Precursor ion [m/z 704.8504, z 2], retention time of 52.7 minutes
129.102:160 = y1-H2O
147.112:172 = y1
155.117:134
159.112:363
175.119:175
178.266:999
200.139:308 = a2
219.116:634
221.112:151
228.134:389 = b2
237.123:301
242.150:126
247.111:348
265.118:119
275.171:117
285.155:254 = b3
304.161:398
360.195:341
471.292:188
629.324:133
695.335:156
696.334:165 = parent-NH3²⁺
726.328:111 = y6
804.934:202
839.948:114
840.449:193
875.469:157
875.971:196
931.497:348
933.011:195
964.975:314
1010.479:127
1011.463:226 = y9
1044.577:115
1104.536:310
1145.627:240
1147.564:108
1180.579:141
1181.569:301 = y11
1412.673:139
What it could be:
- NLGIGQ[Deamidated]VSSFEEK: favoured, 75%
Measured neutral mass: 1407.686 Da

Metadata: Sample conditions: organism: Papio (baboon). The enzyme used for digestion was trypsin. Peptides were fragmented with HCD and the spectra were recorded on Orbitrap Fusion Lumos.